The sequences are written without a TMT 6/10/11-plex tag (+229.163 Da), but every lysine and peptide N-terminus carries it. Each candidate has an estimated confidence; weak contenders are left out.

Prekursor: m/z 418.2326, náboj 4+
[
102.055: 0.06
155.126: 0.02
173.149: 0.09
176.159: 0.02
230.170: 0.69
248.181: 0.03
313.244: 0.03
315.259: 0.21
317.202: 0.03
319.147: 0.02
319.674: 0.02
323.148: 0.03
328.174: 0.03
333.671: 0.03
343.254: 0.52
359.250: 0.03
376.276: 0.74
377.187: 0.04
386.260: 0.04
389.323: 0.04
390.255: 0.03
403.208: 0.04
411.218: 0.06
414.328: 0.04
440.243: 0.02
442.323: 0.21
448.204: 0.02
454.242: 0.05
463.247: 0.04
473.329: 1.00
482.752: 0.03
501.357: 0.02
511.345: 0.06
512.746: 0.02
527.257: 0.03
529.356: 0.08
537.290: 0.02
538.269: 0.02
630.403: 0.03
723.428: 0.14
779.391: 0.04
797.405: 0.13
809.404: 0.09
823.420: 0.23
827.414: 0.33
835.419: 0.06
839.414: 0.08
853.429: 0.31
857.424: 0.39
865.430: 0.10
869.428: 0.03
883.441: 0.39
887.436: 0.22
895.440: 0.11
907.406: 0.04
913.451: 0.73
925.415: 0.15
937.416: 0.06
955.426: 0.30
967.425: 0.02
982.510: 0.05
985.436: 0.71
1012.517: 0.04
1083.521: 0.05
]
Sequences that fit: {"LVSESSDVLPK and a calcium ion in place of two protons (+37.947 Da), position not fixed by the fragments": "90%"}
Labelled peaks: 473.329 y2, 376.276 y1, 985.436 b7, 230.170 intact tag, 343.254 b1, 315.259 a1, 442.323 b2, 529.356 b3, 511.345 b3-H2O, 411.218 y5-NH3++, 102.055 imm. E, 454.242 y6-H2O++, 1012.517 y7, 463.247 y6++, 414.328 a2, 359.250 y1-NH3, 967.425 b7-H2O, 501.357 a3

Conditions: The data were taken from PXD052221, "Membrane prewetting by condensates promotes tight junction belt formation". organism=Canis lupus familiaris. Experimental condition: strain: MDCK-II. The digest was prepared with trypsin. The measurements were made on Orbitrap Fusion Lumos.